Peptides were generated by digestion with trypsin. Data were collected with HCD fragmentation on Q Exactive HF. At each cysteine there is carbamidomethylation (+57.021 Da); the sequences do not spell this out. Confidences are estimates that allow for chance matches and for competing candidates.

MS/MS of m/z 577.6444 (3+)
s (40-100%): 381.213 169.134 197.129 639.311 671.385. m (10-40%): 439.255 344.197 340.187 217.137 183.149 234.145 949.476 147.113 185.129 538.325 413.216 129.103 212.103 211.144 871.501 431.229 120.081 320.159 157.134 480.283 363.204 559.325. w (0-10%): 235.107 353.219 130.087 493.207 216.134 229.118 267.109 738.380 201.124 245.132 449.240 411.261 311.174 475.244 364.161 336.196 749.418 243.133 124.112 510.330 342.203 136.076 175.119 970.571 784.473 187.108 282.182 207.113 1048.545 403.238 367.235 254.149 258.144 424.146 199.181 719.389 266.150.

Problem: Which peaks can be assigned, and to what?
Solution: 147.113: y1 +K, 413.216: y3 +HE, 207.113: y3^2+, 639.311: y5 +PE, 320.159: y5^2+, 738.380: y6 +V, 949.476: y8 +PN, 475.244: y8^2+, 1048.545: y9 +V, 245.132: b2 +LM, 129.103: y1-H2O, 130.087: y1-NH3, 258.144: y2-H2O, 719.389: b13-H2O^2+, 217.137: a2, 311.174: int(VPN), 340.187: int(PIE), 342.203: int(IEV), 364.161: int(PEH), 439.255: int(PIEV), 493.207: int(PEHE), 538.325: int(PIEVV)

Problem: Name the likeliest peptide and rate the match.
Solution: LMPIEVVPNVPEHEK (0.99)

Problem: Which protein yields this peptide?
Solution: Large ribosomal subunit protein mL49 (mrpl-49, Q21939, Caenorhabditis elegans), residues 62 to 76.

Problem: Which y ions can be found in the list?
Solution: y1, y3, y5, y6, y8 and y9.

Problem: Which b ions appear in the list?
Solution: b2.